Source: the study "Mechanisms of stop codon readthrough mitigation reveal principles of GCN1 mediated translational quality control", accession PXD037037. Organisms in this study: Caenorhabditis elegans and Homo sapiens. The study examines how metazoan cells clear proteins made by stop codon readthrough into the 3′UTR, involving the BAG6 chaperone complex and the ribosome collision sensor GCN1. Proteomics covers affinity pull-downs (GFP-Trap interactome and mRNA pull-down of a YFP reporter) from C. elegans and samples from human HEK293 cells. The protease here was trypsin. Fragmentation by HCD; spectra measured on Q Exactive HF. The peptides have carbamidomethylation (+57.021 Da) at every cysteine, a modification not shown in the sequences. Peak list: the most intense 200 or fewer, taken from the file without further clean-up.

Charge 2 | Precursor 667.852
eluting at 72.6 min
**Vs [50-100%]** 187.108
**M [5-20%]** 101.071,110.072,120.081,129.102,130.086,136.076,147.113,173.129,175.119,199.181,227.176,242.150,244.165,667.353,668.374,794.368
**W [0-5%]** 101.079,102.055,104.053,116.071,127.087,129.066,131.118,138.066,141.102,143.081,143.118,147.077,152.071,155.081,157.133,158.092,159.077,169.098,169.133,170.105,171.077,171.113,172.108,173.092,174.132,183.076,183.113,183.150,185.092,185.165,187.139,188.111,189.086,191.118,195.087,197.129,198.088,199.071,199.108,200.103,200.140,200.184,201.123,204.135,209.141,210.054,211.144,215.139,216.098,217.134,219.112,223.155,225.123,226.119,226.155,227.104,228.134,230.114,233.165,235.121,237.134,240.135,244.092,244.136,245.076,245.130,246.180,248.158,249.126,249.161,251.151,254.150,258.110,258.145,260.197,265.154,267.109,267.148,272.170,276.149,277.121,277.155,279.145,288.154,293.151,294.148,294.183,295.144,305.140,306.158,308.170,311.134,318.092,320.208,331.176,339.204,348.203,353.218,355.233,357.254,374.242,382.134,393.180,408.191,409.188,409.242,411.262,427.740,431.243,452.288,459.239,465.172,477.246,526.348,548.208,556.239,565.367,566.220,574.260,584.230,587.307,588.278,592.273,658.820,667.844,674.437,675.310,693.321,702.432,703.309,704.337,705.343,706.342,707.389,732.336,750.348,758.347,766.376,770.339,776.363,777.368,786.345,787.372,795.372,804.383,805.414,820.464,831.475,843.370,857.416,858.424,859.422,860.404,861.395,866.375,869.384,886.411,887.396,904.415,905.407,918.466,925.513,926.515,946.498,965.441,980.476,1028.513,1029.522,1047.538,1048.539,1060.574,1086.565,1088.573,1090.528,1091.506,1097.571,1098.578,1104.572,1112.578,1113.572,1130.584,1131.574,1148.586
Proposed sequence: ILQPIHEDTTPA (very strong, 99%)
Mods: none | Bond coverage: 9 of 11 | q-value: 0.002 | Taxon: Caenorhabditis elegans | Order not shown by the fragments: P11-A12
Fragment matches: 101.071 -> Imm-Q; 102.055 -> Imm-E; 110.072 -> Imm-H; 169.098 -> y2-H2O; 187.108 -> y2; 188.111 -> y2+i; 199.181 -> a2; 200.184 -> a2+i; 227.176 -> b2; 288.154 -> y3; 339.204 -> int LQP; 348.203 -> int PIH; 355.233 -> b3; 382.134 -> int HED; 452.288 -> b4; 477.246 -> int PIHE; 565.367 -> b5; 592.273 -> int PIHED; 674.437 -> a6; 693.321 -> int PIHEDT; 702.432 -> b6; 770.339 -> y7; 831.475 -> b7; 946.498 -> b8; 980.476 -> y9; 1029.522 -> b9-H2O; 1047.538 -> b9; 1048.539 -> b9+i; 1090.528 -> y10-H2O; 1091.506 -> y10-NH3; 1130.584 -> b10-H2O; 1148.586 -> b10